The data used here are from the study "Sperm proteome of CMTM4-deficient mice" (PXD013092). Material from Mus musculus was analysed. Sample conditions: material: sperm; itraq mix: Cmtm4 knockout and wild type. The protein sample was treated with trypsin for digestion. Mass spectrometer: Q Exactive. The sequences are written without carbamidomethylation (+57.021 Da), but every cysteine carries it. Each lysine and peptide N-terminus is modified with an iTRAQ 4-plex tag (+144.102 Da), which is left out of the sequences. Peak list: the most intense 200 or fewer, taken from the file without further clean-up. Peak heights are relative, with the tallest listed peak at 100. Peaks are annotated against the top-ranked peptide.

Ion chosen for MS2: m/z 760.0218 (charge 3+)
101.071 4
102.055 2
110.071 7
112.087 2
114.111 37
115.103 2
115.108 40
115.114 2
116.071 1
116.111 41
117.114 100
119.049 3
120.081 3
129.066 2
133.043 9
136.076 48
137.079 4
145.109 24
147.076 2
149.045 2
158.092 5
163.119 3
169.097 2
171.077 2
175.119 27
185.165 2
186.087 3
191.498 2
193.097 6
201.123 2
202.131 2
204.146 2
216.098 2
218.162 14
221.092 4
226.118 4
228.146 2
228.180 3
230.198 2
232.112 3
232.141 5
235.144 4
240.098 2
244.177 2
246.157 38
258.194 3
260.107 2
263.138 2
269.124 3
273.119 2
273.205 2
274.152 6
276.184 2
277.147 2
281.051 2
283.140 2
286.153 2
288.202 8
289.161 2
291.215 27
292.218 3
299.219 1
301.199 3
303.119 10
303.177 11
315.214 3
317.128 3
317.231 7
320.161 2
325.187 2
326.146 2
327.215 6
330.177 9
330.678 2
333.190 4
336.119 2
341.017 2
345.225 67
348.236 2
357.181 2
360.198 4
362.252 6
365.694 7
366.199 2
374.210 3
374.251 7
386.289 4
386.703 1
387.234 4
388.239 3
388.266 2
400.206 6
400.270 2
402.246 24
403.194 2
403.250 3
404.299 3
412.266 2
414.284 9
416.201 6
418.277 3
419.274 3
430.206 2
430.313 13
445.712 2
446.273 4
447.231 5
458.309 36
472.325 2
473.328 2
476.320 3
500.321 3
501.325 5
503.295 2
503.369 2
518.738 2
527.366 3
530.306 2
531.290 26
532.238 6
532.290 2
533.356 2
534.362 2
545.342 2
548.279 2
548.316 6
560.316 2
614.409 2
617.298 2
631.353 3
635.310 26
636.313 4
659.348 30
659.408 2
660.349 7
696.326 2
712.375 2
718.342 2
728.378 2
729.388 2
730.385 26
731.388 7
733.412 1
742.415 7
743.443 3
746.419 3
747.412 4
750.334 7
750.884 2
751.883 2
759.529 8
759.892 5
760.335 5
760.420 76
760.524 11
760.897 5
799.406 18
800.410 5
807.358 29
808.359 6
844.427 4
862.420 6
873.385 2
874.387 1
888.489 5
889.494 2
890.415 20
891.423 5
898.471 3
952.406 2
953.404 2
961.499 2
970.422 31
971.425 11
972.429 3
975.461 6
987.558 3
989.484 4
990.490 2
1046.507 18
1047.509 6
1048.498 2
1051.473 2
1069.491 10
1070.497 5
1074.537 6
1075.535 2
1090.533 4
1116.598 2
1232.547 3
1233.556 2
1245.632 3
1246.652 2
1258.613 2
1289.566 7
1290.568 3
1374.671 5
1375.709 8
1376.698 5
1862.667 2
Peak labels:
- 175.119: y1
- 360.198: y3
- 447.231: y4
- 548.279: y5
- 635.310: y6
- 750.334: y7
- 807.358: y8
- 970.422: y9
- 1069.491: y10
- 1232.547: y11
- 1289.566: y12
- 232.141: b1
- 303.177: b2
- 402.246: b3
- 531.290: b4
- 659.348: b5
- 730.385: b6
- 890.415: b7
- 989.484: b8
- 1046.507: b9
- 158.092: y1-NH3
- 286.153: y2-NH3
- 430.206: y4-NH3
- 617.298: y6-H2O
- 952.406: y9-H2O
- 1051.473: y10-H2O
- 712.375: b6-H2O
- 873.385: b7-NH3
- 204.146: a1
- 374.251: a3
- 503.295: a4
- 631.353: a5
- 862.420: a7
- 186.087: int. GQ
- 193.097: int. GY-CO
- 221.092: int. GY
- 232.112: int. CV-CO
- 235.144: int. YV-CO
- 260.107: int. CV
- 263.138: int. YV
- 273.119: int. SGQ
- 317.128: int. CVG
- 320.161: int. VGY
- 336.119: int. YGD
- 101.071: immonium Q
- 102.055: immonium E
- 112.087: immonium R-NH3
- 133.043: immonium C(cam)
- 136.076: immonium Y
- 145.109: tag ion
- 114.111: tag reporter
- 115.103: tag reporter
- 115.108: tag reporter
- 115.114: tag reporter
- 116.111: tag reporter
- 117.114: tag reporter
- 137.079: immonium Y isotope
- 403.250: b3 isotope
- 532.290: b4 isotope
- 636.313: y6 isotope
- 660.349: b5 isotope
- 731.388: b6 isotope
- 808.359: y8 isotope
- 874.387: b7-NH3 isotope
- 891.423: b7 isotope
- 953.404: y9-H2O isotope
- 971.425: y9 isotope
- 972.429: y9 2nd isotope
- 990.490: b8 isotope
- 1047.509: b9 isotope
- 1070.497: y10 isotope
- 1233.556: y11 isotope
- 1290.568: y12 isotope
Best match: SAVEQACVGYVYGDSTSGQR (confidence 99%)
Modified residues: only the fixed ones; Matched intensity: 53%; Bonds covered: 18 of 19; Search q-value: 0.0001; Protein match: Sterol carrier protein 2 (Scp2, P32020); Location: 55-74; Order not fixed by the main ion series: G18-Q19